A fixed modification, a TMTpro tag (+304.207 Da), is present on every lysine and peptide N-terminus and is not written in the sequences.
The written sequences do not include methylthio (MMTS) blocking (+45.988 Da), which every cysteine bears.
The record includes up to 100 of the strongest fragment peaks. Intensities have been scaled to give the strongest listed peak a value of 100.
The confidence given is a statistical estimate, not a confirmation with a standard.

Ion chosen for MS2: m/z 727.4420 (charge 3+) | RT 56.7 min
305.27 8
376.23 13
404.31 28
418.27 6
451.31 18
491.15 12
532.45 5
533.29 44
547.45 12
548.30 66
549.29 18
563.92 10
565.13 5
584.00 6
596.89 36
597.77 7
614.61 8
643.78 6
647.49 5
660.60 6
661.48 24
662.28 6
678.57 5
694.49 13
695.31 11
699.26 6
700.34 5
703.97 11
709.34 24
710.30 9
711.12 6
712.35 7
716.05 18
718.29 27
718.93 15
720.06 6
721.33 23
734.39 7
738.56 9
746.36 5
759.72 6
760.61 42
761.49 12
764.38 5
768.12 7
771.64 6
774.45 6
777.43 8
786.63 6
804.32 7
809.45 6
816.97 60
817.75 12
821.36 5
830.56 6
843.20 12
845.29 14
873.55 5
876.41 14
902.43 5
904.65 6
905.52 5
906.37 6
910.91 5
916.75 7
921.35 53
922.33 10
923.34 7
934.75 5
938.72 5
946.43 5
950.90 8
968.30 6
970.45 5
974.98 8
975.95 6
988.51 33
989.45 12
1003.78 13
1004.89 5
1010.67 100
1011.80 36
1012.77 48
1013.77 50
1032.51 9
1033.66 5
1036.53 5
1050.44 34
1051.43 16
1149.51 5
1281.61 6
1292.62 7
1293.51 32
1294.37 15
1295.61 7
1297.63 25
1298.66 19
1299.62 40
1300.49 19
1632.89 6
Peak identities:
- 451.31: y1
- 661.48: y3
- 547.45: y4^2
- 596.89: y5^2
- 703.97: y7^2
- 491.15: b2
- 774.45: b5
- 873.55: b6
- 988.51: b7
- 760.61: b9^2
- 970.45: b7-H2O
- 746.36: a5
- 548.30: b3 or y2
- 816.97: y9^2 or b10^2
- 662.28: y3 M+1
- 989.45: b7 M+1
Sequence: GEGPEVDVKLPK 99%
PTMs: only the fixed ones
Formula: C80[13C]21H169N17[15N]6O28
Monoisotopic mass: 2179.3034 Da
Mass error: +0.4 ppm
Explained intensity: 24%
Protein match: Neuroblast differentiation-associated protein AHNAK (AHNAK, Q09666)
Order not shown by the fragments: G1-E2, G3-E5, L10-P11

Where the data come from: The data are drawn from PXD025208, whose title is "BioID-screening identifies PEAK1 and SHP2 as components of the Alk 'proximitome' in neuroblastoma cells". Sample: Homo sapiens. Experimental condition: strain: neuroblastoma cell line expressing inducible ALK-BirA*; material: cells; extract: streptavidin pull-down of biotinylated proteins. The enzyme used for digestion was trypsin. Tandem mass spectra were obtained on Orbitrap Fusion Lumos by means of CID fragmentation. Fragments were measured at unit resolution, so match them within 0.5 m/z.